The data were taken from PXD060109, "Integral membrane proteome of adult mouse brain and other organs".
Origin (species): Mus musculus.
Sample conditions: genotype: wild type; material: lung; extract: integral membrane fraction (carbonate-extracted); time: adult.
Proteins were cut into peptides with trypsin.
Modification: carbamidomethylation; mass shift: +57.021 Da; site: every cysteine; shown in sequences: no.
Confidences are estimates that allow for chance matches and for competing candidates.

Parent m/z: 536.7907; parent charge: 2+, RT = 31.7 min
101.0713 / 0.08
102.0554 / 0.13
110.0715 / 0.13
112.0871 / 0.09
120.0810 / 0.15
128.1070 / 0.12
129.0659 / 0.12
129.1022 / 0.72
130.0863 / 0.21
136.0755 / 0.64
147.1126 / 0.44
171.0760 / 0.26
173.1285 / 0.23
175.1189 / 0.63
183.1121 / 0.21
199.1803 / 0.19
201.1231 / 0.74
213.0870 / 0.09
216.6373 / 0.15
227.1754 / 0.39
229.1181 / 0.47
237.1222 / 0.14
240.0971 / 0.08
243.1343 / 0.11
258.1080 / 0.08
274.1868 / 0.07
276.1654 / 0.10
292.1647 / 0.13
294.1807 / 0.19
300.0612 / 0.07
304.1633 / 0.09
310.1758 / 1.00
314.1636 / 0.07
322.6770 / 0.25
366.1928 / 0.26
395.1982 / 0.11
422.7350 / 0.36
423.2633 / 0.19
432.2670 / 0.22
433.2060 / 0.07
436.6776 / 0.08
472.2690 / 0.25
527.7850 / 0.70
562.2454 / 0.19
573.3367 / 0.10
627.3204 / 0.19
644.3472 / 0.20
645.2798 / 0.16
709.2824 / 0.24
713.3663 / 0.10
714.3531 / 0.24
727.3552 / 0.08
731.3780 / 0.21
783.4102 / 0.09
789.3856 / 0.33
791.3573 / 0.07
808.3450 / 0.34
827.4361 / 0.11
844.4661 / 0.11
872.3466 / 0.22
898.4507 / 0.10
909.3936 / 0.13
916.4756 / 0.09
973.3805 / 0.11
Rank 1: EVISPDTRR
Posterior probability: 0.98
Mods: none | Calculated monoisotopic mass: 1071.5673 Da | Precursor error: -0.4 ppm | Matched intensity: 37% | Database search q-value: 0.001 | From protein: NADH-cytochrome b5 reductase 3 (Cyb5r3, Q9DCN2) | Organism: Mus musculus | Measured neutral mass: 1071.567 Da | Order not fixed by the main ion series: P5-D6, T7-R8
Annotated peaks:
101.0713 / 0.08 ?
102.0554 / 0.13 a1
110.0715 / 0.13 ?
112.0871 / 0.09 Imm-R-17
120.0810 / 0.15 ?
128.1070 / 0.12 ?
129.0659 / 0.12 ?
129.1022 / 0.72 ?
130.0863 / 0.21 ?
136.0755 / 0.64 ?
147.1126 / 0.44 ?
171.0760 / 0.26 ?
173.1285 / 0.23 ?
175.1189 / 0.63 y1
183.1121 / 0.21 ?
199.1803 / 0.19 ?
201.1231 / 0.74 a2
213.0870 / 0.09 ?
216.6373 / 0.15 ?
227.1754 / 0.39 ?
229.1181 / 0.47 b2
237.1222 / 0.14 ?
240.0971 / 0.08 ?
243.1343 / 0.11 ?
258.1080 / 0.08 ?
274.1868 / 0.07 ?
276.1654 / 0.10 ?
292.1647 / 0.13 ?
294.1807 / 0.19 ?
300.0612 / 0.07 ?
304.1633 / 0.09 ?
310.1758 / 1.00 ?
314.1636 / 0.07 y5-17(2+)
322.6770 / 0.25 y5(2+)
366.1928 / 0.26 y6(2+)
395.1982 / 0.11 ?
422.7350 / 0.36 y7(2+)
423.2633 / 0.19 ?
432.2670 / 0.22 y3
433.2060 / 0.07 ?
436.6776 / 0.08 ?
472.2690 / 0.25 y8(2+)
527.7850 / 0.70 p-18(2+)
562.2454 / 0.19 ?
573.3367 / 0.10 ?
627.3204 / 0.19 y5-17
644.3472 / 0.20 y5
645.2798 / 0.16 ?
709.2824 / 0.24 ?
713.3663 / 0.10 y6-18
714.3531 / 0.24 y6-17
727.3552 / 0.08 ?
731.3780 / 0.21 y6
783.4102 / 0.09 ?
789.3856 / 0.33 ?
791.3573 / 0.07 ?
808.3450 / 0.34 ?
827.4361 / 0.11 y7-17
844.4661 / 0.11 y7
872.3466 / 0.22 ?
898.4507 / 0.10 ?
909.3936 / 0.13 ?
916.4756 / 0.09 ?
973.3805 / 0.11 ?